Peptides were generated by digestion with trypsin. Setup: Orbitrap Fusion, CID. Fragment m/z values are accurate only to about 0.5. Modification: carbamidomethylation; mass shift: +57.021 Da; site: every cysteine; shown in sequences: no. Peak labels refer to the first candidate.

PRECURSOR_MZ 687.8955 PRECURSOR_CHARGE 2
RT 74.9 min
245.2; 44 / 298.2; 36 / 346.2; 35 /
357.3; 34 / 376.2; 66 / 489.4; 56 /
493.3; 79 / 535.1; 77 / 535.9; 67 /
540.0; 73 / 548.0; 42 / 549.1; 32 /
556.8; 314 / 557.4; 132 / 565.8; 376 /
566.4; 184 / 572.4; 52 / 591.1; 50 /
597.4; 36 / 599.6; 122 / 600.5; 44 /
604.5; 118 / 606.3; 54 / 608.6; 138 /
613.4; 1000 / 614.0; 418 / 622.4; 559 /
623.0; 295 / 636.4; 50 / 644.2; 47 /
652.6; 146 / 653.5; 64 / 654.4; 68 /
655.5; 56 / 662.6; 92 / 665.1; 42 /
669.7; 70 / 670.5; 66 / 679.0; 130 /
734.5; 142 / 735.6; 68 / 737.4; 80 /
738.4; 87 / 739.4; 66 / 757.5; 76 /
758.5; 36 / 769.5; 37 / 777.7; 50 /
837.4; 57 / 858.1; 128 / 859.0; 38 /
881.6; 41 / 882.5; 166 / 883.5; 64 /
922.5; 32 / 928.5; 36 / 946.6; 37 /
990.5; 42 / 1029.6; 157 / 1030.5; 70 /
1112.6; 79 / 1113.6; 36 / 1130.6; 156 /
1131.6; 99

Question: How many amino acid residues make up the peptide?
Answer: Length: 12 residues.

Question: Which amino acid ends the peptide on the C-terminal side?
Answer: L/I = leucine or isoleucine.

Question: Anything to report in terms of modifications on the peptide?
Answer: No modifications to list.

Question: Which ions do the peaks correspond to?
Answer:
y2: 245.2
y3: 346.2
y4: 493.3
y5: 606.3
y10: 1131.6
b3: 357.3
b6: 654.4
b7: 769.5
b8: 882.5
b9: 1029.6
b10: 1130.6
b10++: 565.8
b11++: 622.4
b6-H2O: 636.4
b10-H2O: 1112.6
b10-H2O++: 556.8
b11-H2O++: 613.4
p-H2O++: 679.0
b8 isotope: 883.5
b9 isotope: 1030.5

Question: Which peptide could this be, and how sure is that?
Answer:
1. SRLPAEDIFTLL [almost certain]

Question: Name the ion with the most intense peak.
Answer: That peak, m/z 613.4, is b11-H2O++: the first 11 residues (SRLPAEDIFTL), charge 2+ after loss of water.